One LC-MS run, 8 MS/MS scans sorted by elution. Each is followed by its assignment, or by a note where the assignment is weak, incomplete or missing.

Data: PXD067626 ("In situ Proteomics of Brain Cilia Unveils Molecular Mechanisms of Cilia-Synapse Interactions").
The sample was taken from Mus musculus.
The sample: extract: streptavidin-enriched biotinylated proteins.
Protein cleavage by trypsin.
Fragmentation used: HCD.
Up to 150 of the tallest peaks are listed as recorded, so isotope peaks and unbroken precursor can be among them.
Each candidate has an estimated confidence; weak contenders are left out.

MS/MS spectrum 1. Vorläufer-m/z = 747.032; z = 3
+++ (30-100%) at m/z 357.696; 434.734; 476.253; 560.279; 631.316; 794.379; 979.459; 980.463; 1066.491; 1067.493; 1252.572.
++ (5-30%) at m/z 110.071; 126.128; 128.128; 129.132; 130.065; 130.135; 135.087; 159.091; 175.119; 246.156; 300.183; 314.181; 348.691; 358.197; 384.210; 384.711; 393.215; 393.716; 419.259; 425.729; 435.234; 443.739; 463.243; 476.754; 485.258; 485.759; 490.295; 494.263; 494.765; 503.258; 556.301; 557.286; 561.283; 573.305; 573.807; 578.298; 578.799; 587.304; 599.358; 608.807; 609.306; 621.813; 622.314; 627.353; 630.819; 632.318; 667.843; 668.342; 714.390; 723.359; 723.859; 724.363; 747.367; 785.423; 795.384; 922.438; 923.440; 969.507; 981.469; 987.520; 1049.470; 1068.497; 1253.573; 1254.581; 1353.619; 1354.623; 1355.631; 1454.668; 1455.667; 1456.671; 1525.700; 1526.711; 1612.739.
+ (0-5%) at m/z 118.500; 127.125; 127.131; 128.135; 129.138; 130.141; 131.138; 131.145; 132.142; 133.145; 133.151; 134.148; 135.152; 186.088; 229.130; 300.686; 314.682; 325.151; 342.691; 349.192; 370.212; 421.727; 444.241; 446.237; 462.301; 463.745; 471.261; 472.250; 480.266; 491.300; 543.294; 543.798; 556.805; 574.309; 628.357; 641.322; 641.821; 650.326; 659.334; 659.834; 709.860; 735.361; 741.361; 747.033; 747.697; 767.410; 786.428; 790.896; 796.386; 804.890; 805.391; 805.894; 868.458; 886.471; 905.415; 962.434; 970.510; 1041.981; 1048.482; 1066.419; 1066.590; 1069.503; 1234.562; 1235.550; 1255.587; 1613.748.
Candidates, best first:
- [+304.2071]-NAHSATTWSGQYAGGAEAR (likely, 75%)
- none of these (unlikely, 25%)
Peak assignments:
mz,ion
110.07,imm. H
126.13,reporter
127.13,reporter
127.13,reporter
128.13,reporter
128.14,reporter
129.13,reporter
129.14,reporter
130.14,reporter
130.14,reporter
131.14,reporter
131.15,reporter
132.14,reporter
133.15,reporter
133.15,reporter
134.15,reporter
135.15,reporter
159.09,imm. W
175.12,y1
186.09,GQ internal
229.13,y2-NH3
246.16,y2
314.18,b3^2
314.68,b3^2 M+1
348.69,b4-H2O^2
349.19,b4-H2O^2 M+1
357.70,b4^2
358.20,b4^2 M+1
384.21,b5-H2O^2
384.71,b5-H2O^2 M+1
393.22,b5^2
393.72,b5^2 M+1
419.26,b1
434.73,b6-H2O^2
435.23,b6-H2O^2 M+1
443.74,b6^2
444.24,b6^2 M+1
446.24,y4
462.30,a2
485.26,b7-H2O^2
485.76,b7-H2O^2 M+1
490.30,b2
491.30,b2 M+1
494.26,b7^2
494.77,b7^2 M+1
503.26,y5
560.28,y6
561.28,y6 M+1
578.30,b8-H2O^2
578.80,b8-H2O^2 M+1
587.30,b8^2
599.36,a3
621.81,b9-H2O^2
622.31,b9-H2O^2 M+1
627.35,b3
628.36,b3 M+1
630.82,b9^2
631.32,y7
632.32,y7 M+1
650.33,b10-H2O^2
659.33,b10^2
659.83,b10^2 M+1
714.39,b4
723.36,b11^2
723.86,b11^2 M+1
724.36,b11^2 M+2
741.36,prec-NH3^3
747.03,prec^3
767.41,b5-H2O
785.42,b5
786.43,b5 M+1
794.38,y8
795.38,y8 M+1
796.39,y8 M+2
804.89,b12^2
805.39,b12^2 M+1
805.89,b12^2 M+2
868.46,b6-H2O
886.47,b6
905.42,y9-NH3
922.44,y9
923.44,y9 M+1
962.43,y10-NH3
969.51,b7-H2O
970.51,b7-H2O M+1
979.46,y10
980.46,y10 M+1
981.47,y10 M+2
987.52,b7
1048.48,y11-H2O
1049.47,y11-NH3
1066.49,y11
1067.49,y11 M+1
1068.50,y11 M+2
1069.50,y11 M+3
1234.56,y12-H2O
1235.55,y12-NH3
1252.57,y12
1253.57,y12 M+1
1254.58,y12 M+2
1255.59,y12 M+3
1353.62,y13
1354.62,y13 M+1
1355.63,y13 M+2
1454.67,y14
1455.67,y14 M+1
1456.67,y14 M+2
1525.70,y15
1526.71,y15 M+1
1612.74,y16
1613.75,y16 M+1

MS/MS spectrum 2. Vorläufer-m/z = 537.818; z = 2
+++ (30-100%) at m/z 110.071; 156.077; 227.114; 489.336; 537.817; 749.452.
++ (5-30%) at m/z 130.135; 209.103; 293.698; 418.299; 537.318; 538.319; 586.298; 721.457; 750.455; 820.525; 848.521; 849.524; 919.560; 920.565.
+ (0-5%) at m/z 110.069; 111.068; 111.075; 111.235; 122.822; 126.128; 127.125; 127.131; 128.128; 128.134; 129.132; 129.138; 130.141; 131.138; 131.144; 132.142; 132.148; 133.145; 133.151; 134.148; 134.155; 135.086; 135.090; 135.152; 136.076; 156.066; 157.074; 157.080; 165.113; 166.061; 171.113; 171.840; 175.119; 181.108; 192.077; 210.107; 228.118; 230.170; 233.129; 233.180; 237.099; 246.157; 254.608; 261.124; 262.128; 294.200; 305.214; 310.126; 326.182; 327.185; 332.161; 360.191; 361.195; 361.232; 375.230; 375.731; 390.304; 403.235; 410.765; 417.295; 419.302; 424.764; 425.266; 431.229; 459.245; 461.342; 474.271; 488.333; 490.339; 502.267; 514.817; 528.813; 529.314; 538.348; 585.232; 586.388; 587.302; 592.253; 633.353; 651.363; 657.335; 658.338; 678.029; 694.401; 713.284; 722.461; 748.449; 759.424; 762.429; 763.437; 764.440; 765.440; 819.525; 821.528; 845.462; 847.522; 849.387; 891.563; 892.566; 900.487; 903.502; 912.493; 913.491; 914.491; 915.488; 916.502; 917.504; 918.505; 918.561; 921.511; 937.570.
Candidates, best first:
- [+304.2071]-IAPYVAH (confident, 99%)
Calculated monoisotopic mass: 1073.6194 Da
Backbone bonds with an ion: 6 of 6
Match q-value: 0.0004
Order not fixed by the main ion series: none
Peak assignments:
mz,ion
110.07,imm. H
111.08,imm. H M+1
126.13,reporter
127.13,reporter
127.13,reporter
128.13,reporter
128.13,reporter
129.13,reporter
129.14,reporter
130.14,reporter
130.14,reporter
131.14,reporter
131.14,reporter
132.14,reporter
132.15,reporter
133.15,reporter
133.15,reporter
134.15,reporter
134.16,reporter
135.15,reporter
136.08,imm. Y
156.08,y1
157.08,y1 M+1
171.11,VA internal
209.10,y2-H2O
210.11,y2-H2O M+1
227.11,y2
228.12,y2 M+1
233.13,PY-CO internal
261.12,PY internal
262.13,PY internal M+1
305.21,tag ion
326.18,y3
327.19,y3 M+1
332.16,APY internal
360.19,PYV internal
361.20,PYV internal M+1
390.30,a1
418.30,b1
419.30,b1 M+1
431.23,APYV internal
461.34,a2
489.34,b2
490.34,b2 M+1
528.81,prec-H2O^2
529.31,prec-H2O^2 M+1
537.82,prec^2
538.32,prec^2 M+1
586.30,y5
586.39,b3
587.30,y5 M+1
657.34,y6
658.34,y6 M+1
721.46,a4
722.46,a4 M+1
749.45,b4
750.46,b4 M+1
820.53,a5
821.53,a5 M+1
848.52,b5
849.52,b5 M+1
891.56,a6
892.57,a6 M+1
919.56,b6
920.57,b6 M+1

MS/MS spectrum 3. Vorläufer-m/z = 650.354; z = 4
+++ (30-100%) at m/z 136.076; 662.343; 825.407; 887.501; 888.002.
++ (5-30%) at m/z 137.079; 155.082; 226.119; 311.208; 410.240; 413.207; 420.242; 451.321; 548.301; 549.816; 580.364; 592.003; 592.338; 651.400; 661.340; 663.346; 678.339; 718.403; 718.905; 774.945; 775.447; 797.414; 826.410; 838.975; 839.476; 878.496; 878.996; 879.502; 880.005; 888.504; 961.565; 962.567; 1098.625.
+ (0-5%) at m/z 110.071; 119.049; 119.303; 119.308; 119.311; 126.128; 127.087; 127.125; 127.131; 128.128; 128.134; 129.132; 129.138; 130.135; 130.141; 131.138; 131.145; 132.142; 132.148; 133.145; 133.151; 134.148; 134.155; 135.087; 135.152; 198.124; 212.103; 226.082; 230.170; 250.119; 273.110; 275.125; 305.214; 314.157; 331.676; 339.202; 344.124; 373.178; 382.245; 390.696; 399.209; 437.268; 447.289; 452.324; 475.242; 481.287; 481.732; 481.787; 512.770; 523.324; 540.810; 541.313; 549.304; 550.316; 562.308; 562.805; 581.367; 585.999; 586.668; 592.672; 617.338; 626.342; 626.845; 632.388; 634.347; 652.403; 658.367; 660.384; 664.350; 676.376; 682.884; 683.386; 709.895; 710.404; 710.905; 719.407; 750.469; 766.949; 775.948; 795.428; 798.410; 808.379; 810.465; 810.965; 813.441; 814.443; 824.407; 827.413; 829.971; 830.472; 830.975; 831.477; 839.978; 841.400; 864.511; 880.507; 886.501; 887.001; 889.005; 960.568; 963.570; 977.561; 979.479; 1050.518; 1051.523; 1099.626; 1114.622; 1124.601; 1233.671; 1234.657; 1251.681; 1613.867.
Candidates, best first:
- [+304.2071]-DQNYPGAIAIH[+15.9949]HPNVAEK[+304.2071] (likely, 70%)
- none of these (unlikely, 30%)
Peak assignments:
mz,ion
110.07,imm. H
126.13,reporter
127.09,PG-CO internal
127.13,reporter
127.13,reporter
128.13,reporter
128.13,reporter
129.13,reporter
129.14,reporter
130.14,reporter
130.14,reporter
131.14,reporter
131.15,reporter
132.14,reporter
132.15,reporter
133.15,reporter
133.15,reporter
134.15,reporter
134.16,reporter
135.15,reporter
136.08,imm. Y
137.08,imm. Y M+1
155.08,PG internal
212.10,PN internal
226.12,PGA internal
305.21,tag ion
339.20,PGAI internal
410.24,PGAIA internal
420.24,b1
451.32,y1
452.32,y1 M+1
475.24,AIH[+15.9949]H internal
481.29,y6^2
481.79,y6^2 M+1
523.32,PGAIAI internal
540.81,y7-H2O^2
541.31,y7-H2O^2 M+1
548.30,b2
549.30,b2 M+1
549.82,y7^2
550.32,y7^2 M+1
580.36,y2
581.37,y2 M+1
592.00,y14^3
592.34,y14^3 M+1
592.67,y14^3 M+2
617.34,y8-H2O^2
626.34,y8^2
626.85,y8^2 M+1
634.35,a3
662.34,b3
663.35,b3 M+1
664.35,b3 M+2
682.88,y9^2
683.39,y9^2 M+1
709.90,y10-NH3^2
718.40,y10^2
718.91,y10^2 M+1
719.41,y10^2 M+2
750.47,y4
774.95,y11^2
775.45,y11^2 M+1
775.95,y11^2 M+2
797.41,a4
798.41,a4 M+1
808.38,b4-NH3
810.47,y12^2
810.97,y12^2 M+1
825.41,b4
826.41,b4 M+1
827.41,b4 M+2
829.97,y13-H2O^2
830.47,y13-H2O^2 M+1
830.98,y13-H2O^2 M+2
831.48,y13-H2O^2 M+3
838.98,y13^2
839.48,y13^2 M+1
839.98,y13^2 M+2
864.51,y5
878.50,y14-H2O^2
879.00,y14-H2O^2 M+1
879.50,y14-H2O^2 M+2
880.01,y14-H2O^2 M+3
887.50,y14^2
888.00,y14^2 M+1
888.50,y14^2 M+2
889.01,y14^2 M+3
961.57,y6
962.57,y6 M+1
963.57,y6 M+2
979.48,b6
1050.52,b7
1051.52,b7 M+1
1098.63,y7
1099.63,y7 M+1
1233.67,y8-H2O
1251.68,y8

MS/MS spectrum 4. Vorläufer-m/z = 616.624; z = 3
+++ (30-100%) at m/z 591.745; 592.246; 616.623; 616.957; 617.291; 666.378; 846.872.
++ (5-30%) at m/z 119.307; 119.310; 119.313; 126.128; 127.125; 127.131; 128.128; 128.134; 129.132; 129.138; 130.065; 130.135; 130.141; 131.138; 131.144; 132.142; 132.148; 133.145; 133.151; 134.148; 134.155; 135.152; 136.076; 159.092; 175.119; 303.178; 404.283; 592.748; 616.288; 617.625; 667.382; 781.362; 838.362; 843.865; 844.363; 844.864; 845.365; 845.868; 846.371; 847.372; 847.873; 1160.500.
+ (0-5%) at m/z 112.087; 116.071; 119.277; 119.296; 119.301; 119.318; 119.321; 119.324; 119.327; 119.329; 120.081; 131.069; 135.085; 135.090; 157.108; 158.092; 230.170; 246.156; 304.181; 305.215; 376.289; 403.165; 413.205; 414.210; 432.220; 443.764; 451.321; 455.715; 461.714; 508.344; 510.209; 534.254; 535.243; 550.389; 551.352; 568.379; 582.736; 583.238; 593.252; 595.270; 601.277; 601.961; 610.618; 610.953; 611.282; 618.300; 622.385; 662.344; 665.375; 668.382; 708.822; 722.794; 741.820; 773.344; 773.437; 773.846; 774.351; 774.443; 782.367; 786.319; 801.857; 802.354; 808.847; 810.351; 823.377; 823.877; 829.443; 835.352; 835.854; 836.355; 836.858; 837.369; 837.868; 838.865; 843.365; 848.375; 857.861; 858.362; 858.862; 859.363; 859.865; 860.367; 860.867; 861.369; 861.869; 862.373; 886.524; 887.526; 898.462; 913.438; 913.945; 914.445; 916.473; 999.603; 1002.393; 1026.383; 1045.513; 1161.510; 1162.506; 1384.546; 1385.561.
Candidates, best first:
- [+304.2071]-VFDYSEYWEGAR plus a sodium ion in place of a proton (+21.982 Da), site not determined (probable, 90%)
Peak assignments:
mz,ion
112.09,imm. R-NH3
120.08,imm. F
126.13,reporter
127.13,reporter
127.13,reporter
128.13,reporter
128.13,reporter
129.13,reporter
129.14,reporter
130.14,reporter
130.14,reporter
131.14,reporter
131.14,reporter
132.14,reporter
132.15,reporter
133.15,reporter
133.15,reporter
134.15,reporter
134.16,reporter
135.15,reporter
136.08,imm. Y
157.11,y1-H2O
158.09,y1-NH3
159.09,imm. W
175.12,y1
246.16,y2
303.18,y3
304.18,y3 M+1
305.22,tag ion
376.29,a1
404.28,b1
414.21,y4-H2O
432.22,y4
510.21,y8^2
551.35,b2
582.74,y9-H2O^2
583.24,y9-H2O^2 M+1
591.75,y9^2
592.25,y9^2 M+1
592.75,y9^2 M+2
593.25,y9^2 M+3
601.28,y5-NH3
610.62,prec-H2O^3
610.95,prec-NH3^3
611.28,prec-NH3^3 M+1
616.62,prec^3
616.96,prec^3 M+1
617.29,prec^3 M+2
617.63,prec^3 M+3
666.38,b3
667.38,b3 M+1
668.38,b3 M+2
722.79,y11^2
781.36,y6
782.37,y6 M+1
829.44,b4
898.46,b5-H2O
916.47,b5
1002.39,y8-NH3

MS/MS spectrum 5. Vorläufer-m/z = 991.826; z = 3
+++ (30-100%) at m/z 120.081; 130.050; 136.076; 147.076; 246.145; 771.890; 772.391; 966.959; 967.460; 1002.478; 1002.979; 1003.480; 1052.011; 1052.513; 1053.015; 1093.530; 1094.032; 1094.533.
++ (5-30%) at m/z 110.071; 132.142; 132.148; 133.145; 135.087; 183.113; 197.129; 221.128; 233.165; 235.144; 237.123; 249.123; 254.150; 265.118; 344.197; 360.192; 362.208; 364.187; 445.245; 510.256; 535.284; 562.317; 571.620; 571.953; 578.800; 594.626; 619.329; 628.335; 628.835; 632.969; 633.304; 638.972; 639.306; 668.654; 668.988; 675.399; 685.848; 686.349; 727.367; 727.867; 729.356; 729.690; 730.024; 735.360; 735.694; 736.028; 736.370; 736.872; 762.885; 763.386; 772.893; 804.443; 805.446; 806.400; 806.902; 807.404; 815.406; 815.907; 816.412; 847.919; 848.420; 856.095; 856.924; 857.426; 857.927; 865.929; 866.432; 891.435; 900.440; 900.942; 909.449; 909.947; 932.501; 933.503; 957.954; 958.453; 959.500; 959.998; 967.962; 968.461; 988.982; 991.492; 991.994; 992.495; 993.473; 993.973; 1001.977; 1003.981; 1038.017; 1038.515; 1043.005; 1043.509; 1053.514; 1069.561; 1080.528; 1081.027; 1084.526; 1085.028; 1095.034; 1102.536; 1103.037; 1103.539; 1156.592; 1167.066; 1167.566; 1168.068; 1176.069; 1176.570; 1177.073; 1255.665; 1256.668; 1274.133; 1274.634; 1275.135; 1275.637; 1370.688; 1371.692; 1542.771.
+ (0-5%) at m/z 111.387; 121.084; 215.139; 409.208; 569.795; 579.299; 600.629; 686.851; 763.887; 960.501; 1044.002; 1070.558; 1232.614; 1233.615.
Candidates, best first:
- [+304.2071]-QELEQHSVDTASTSDAVTFITYVQ (confident, 99%)
Calculated monoisotopic mass: 2972.4576 Da
Backbone bonds with an ion: 21 of 23
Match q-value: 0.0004
Order not fixed by the main ion series: Q1-E2, T10-A11
Peak assignments:
mz,ion
110.07,imm. H
120.08,imm. F
121.08,imm. F M+1
132.14,reporter
132.15,reporter
133.15,reporter
136.08,imm. Y
147.08,y1
197.13,IT-H2O internal
215.14,IT internal
221.13,TF-CO internal
237.12,TY-CO internal
246.15,y2
249.12,TF internal
265.12,TY internal
344.20,TFI-H2O internal
362.21,TFI internal
364.19,TYV internal
409.21,y3
510.26,y4
535.28,b6^2
562.32,b2
569.80,b7-H2O^2
578.80,b7^2
579.30,b7^2 M+1
619.33,b8-H2O^2
628.34,b8^2
628.84,b8^2 M+1
675.40,b3
685.85,b9^2
686.35,b9^2 M+1
686.85,b9^2 M+2
727.37,b10-H2O^2
727.87,b10-H2O^2 M+1
762.89,b11-H2O^2
763.39,b11-H2O^2 M+1
763.89,b11-H2O^2 M+2
771.89,b11^2
772.39,b11^2 M+1
772.89,b11^2 M+2
804.44,b4
805.45,b4 M+1
806.40,b12-H2O^2
806.90,b12-H2O^2 M+1
807.40,b12-H2O^2 M+2
815.41,b12^2
815.91,b12^2 M+1
816.41,b12^2 M+2
856.92,b13-H2O^2
857.43,b13-H2O^2 M+1
857.93,b13-H2O^2 M+2
865.93,b13^2
866.43,b13^2 M+1
900.44,b14-H2O^2
900.94,b14-H2O^2 M+1
909.45,b14^2
909.95,b14^2 M+1
932.50,b5
933.50,b5 M+1
957.95,b15-H2O^2
958.45,b15-H2O^2 M+1
966.96,b15^2
967.46,b15^2 M+1
967.96,b15^2 M+2
968.46,b15^2 M+3
993.47,b16-H2O^2
993.97,b16-H2O^2 M+1
1002.48,b16^2
1002.98,b16^2 M+1
1003.48,b16^2 M+2
1003.98,b16^2 M+3
1043.01,b17-H2O^2
1043.51,b17-H2O^2 M+1
1044.00,b17-H2O^2 M+2
1052.01,b17^2
1052.51,b17^2 M+1
1053.02,b17^2 M+2
1053.51,b17^2 M+3
1069.56,b6
1070.56,b6 M+1
1093.53,b18-H2O^2
1094.03,b18-H2O^2 M+1
1094.53,b18-H2O^2 M+2
1095.03,b18-H2O^2 M+3
1102.54,b18^2
1103.04,b18^2 M+1
1103.54,b18^2 M+2
1156.59,b7
1167.07,b19-H2O^2
1167.57,b19-H2O^2 M+1
1168.07,b19-H2O^2 M+2
1176.07,b19^2
1176.57,b19^2 M+1
1177.07,b19^2 M+2
1232.61,b20^2
1255.67,b8
1256.67,b8 M+1
1274.13,b21-H2O^2
1274.63,b21-H2O^2 M+1
1275.14,b21-H2O^2 M+2
1275.64,b21-H2O^2 M+3
1370.69,b9
1371.69,b9 M+1
1542.77,b11

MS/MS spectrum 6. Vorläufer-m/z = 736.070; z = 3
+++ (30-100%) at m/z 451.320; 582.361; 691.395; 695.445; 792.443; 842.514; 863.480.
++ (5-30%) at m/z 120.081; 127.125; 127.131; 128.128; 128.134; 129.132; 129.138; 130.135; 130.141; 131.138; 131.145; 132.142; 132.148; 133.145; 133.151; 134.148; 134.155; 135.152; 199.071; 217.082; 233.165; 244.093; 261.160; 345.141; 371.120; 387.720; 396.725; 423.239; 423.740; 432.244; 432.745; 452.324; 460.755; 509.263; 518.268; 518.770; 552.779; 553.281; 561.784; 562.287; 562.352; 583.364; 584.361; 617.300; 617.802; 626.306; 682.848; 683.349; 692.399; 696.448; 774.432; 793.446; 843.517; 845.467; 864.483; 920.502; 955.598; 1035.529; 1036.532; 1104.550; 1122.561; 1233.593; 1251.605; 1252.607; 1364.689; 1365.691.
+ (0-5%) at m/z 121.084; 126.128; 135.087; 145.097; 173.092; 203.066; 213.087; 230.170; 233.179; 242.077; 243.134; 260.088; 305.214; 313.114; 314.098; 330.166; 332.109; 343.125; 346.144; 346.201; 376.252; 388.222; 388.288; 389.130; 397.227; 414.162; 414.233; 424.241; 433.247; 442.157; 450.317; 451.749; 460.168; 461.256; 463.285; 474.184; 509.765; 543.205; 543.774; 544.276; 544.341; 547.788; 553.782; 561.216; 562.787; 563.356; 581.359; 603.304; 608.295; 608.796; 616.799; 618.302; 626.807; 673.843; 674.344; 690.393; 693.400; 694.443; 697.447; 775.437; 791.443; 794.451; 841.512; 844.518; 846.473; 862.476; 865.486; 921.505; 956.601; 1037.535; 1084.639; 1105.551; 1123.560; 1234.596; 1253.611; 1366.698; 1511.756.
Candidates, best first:
- [+304.2071]-ASVETAGDSELFLMK[+304.2071] (confident, 99%)
Calculated monoisotopic mass: 2205.1848 Da
Backbone bonds with an ion: 14 of 14
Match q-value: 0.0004
Order not fixed by the main ion series: none
Peak assignments:
mz,ion
120.08,imm. F
121.08,imm. F M+1
126.13,reporter
127.13,reporter
127.13,reporter
128.13,reporter
128.13,reporter
129.13,reporter
129.14,reporter
130.14,reporter
130.14,reporter
131.14,reporter
131.15,reporter
132.14,reporter
132.15,reporter
133.15,reporter
133.15,reporter
134.15,reporter
134.16,reporter
135.15,reporter
145.10,TA-CO internal
173.09,TA internal
199.07,SE-H2O internal
203.07,DS internal
217.08,SE internal
233.17,LF-CO internal
242.08,GDS-H2O internal
243.13,EL internal
244.09,AGD internal
260.09,GDS internal
261.16,LF internal
305.21,tag ion
314.10,DSE-H2O internal
330.17,VET internal
332.11,DSE internal
345.14,TAGD internal
346.14,TAGD internal M+1
376.25,b1
389.13,GDSE internal
451.32,y1
452.32,y1 M+1
463.29,b2
544.34,b3-H2O
562.35,b3
563.36,b3 M+1
582.36,y2
583.36,y2 M+1
691.40,b4
692.40,b4 M+1
693.40,b4 M+2
695.45,y3
696.45,y3 M+1
697.45,y3 M+2
774.43,b5-H2O
775.44,b5-H2O M+1
792.44,b5
793.45,b5 M+1
794.45,b5 M+2
842.51,y4
843.52,y4 M+1
844.52,y4 M+2
845.47,b6-H2O
846.47,b6-H2O M+1
863.48,b6
864.48,b6 M+1
865.49,b6 M+2
920.50,b7
921.51,b7 M+1
955.60,y5
956.60,y5 M+1
1035.53,b8
1036.53,b8 M+1
1037.54,b8 M+2
1084.64,y6
1104.55,b9-H2O
1105.55,b9-H2O M+1
1122.56,b9
1123.56,b9 M+1
1233.59,b10-H2O
1234.60,b10-H2O M+1
1251.61,b10
1252.61,b10 M+1
1253.61,b10 M+2
1364.69,b11
1365.69,b11 M+1
1366.70,b11 M+2
1511.76,b12

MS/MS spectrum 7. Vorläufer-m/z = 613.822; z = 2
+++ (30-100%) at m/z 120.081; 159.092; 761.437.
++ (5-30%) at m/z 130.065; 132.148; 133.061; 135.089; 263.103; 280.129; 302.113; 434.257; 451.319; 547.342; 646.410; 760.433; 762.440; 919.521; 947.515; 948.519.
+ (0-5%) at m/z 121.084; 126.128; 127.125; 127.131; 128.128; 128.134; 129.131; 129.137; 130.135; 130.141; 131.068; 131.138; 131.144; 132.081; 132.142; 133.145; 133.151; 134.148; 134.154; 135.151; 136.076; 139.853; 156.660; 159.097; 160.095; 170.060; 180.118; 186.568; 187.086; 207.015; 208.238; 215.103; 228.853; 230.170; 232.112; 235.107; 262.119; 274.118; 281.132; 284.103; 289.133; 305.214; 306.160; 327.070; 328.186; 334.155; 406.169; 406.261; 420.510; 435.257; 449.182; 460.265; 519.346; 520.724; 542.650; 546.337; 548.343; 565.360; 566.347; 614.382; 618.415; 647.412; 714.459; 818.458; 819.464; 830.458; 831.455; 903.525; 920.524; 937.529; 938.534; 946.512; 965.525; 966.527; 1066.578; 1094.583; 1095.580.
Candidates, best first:
- [+304.2071]-EIVDWFN (confident, 98%)
Calculated monoisotopic mass: 1225.6304 Da
Backbone bonds with an ion: 6 of 6
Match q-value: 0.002
Order not fixed by the main ion series: none
Peak assignments:
mz,ion
120.08,imm. F
121.08,imm. F M+1
126.13,reporter
127.13,reporter
127.13,reporter
128.13,reporter
128.13,reporter
129.13,reporter
129.14,reporter
130.14,reporter
130.14,reporter
131.14,reporter
131.14,reporter
132.14,reporter
132.15,reporter
133.15,reporter
133.15,reporter
134.15,reporter
134.15,reporter
135.15,reporter
159.09,imm. W
160.10,imm. W M+1
215.10,VD internal
262.12,y2-H2O
263.10,y2-NH3
274.12,DW-CO internal
280.13,y2
281.13,y2 M+1
302.11,DW internal
305.21,tag ion
306.16,WF-CO internal
328.19,IVD internal
334.16,WF internal
406.26,a1
434.26,b1
435.26,b1 M+1
449.18,y3-NH3
519.35,a2
547.34,b2
548.34,b2 M+1
618.42,a3
646.41,b3
647.41,b3 M+1
761.44,b4
762.44,b4 M+1
919.52,a5
920.52,a5 M+1
947.52,b5
948.52,b5 M+1
1094.58,b6
1095.58,b6 M+1

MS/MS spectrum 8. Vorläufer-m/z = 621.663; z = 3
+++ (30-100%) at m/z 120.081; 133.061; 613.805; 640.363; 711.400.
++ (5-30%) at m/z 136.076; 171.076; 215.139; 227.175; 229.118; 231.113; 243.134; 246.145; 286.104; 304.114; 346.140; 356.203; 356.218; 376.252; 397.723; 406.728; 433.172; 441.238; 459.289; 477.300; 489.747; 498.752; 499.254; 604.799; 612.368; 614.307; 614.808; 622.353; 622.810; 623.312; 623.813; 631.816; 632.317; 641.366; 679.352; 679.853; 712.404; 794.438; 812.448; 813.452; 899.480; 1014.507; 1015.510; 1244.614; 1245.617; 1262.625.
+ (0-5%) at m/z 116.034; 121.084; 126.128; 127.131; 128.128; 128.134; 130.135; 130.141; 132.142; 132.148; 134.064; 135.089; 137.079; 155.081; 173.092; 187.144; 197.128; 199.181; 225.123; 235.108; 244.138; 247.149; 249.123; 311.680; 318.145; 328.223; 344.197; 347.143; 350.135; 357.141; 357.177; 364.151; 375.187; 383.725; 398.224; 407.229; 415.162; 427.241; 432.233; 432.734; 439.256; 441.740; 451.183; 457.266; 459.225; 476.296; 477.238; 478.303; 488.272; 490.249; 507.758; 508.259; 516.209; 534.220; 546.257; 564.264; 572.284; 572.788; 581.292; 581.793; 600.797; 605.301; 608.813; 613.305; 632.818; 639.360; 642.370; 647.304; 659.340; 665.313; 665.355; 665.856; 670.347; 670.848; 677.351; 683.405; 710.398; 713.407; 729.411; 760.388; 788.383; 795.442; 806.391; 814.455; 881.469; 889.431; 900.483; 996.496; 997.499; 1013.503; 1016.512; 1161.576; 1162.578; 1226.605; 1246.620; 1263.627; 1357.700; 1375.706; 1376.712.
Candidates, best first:
- [+304.2071]-ATYATSDFTLLELN (confident, 99%)
Calculated monoisotopic mass: 1861.9634 Da
Backbone bonds with an ion: 12 of 13
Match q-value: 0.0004
Order not fixed by the main ion series: L13-N14
Peak assignments:
mz,ion
116.03,y1-NH3
120.08,imm. F
121.08,imm. F M+1
126.13,reporter
127.13,reporter
128.13,reporter
128.13,reporter
130.14,reporter
130.14,reporter
132.14,reporter
132.15,reporter
136.08,imm. Y
137.08,imm. Y M+1
155.08,AT-H2O internal
173.09,AT internal
187.14,TL-CO internal
197.13,TL-H2O internal
199.18,LL-CO internal
215.14,TL internal
225.12,LE-H2O internal
227.18,LL internal
229.12,y2-NH3
231.11,FT-H2O internal
235.11,YA internal
243.13,LE internal
244.14,LE internal M+1
246.15,y2
247.15,y2 M+1
249.12,FT internal
286.10,TSD-H2O internal
304.11,TSD internal
328.22,TLL internal
346.14,DFT-H2O internal
347.14,DFT-H2O internal M+1
350.14,SDF internal
356.22,LLE internal
357.18,y3-H2O
364.15,DFT internal
375.19,y3
376.25,b1
451.18,TSDF internal
457.27,TLLE internal
459.29,b2-H2O
477.24,DFTL internal
477.30,b2
478.30,b2 M+1
488.27,y4
612.37,a3
640.36,b3
641.37,b3 M+1
642.37,b3 M+2
683.41,a4
711.40,b4
712.40,b4 M+1
713.41,b4 M+2
794.44,b5-H2O
795.44,b5-H2O M+1
812.45,b5
813.45,b5 M+1
814.46,b5 M+2
881.47,b6-H2O
899.48,b6
900.48,b6 M+1
996.50,b7-H2O
997.50,b7-H2O M+1
1014.51,b7
1015.51,b7 M+1
1016.51,b7 M+2
1161.58,b8
1162.58,b8 M+1
1244.61,b9-H2O
1245.62,b9-H2O M+1
1246.62,b9-H2O M+2
1262.63,b9
1263.63,b9 M+1
1357.70,b10-H2O
1375.71,b10
1376.71,b10 M+1